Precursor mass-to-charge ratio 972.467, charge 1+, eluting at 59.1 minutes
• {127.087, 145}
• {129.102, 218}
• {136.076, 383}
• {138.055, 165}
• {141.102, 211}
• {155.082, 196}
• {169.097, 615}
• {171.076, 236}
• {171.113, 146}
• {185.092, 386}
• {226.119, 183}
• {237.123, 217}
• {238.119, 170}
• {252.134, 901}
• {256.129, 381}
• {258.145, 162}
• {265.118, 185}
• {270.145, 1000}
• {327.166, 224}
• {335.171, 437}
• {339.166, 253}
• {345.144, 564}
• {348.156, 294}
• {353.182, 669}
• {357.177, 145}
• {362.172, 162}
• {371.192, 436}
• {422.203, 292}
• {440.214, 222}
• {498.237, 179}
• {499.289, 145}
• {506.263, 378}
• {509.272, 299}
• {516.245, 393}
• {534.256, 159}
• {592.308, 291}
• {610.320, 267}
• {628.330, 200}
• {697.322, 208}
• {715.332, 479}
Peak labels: y2 (345.144), y6 (715.332), b2 (171.113), b3 (258.145), b7 (628.330), y6-H2O (697.322), b6-H2O (509.272), b7-H2O (610.320), int. SPA-H2O (238.119), int. PAT-H2O (252.134), int. SPA (256.129), int. PAT (270.145), int. SPAT (357.177), int. PATT (371.192), int. PATTY (534.256), Y immonium (136.076)
Rank 1: GLSPATTYY (90%)
Mods: none | Molecular formula: C45H65N9O15 | Monoisotopic mass: 971.4600 Da | Backbone bonds with an ion: 3 of 8 | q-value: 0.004 | Protein: Fibronectin type-III domain-containing protein 3A (FNDC3A, Q9Y2H6) | Protein positions: 818-826 | Neutral mass: 971.460 Da

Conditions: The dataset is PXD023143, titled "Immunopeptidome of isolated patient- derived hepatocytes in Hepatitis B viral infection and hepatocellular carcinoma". Organism of origin: Homo sapiens. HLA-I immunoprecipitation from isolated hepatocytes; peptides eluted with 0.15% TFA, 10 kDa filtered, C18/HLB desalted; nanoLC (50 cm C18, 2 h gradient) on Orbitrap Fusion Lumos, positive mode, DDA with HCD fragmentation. Recorded for this sample: extract: HLA-I bound peptides (immunoprecipitation). Enzyme: none (no digestion step). The instrument was Orbitrap Fusion Lumos, and the fragmentation method was HCD.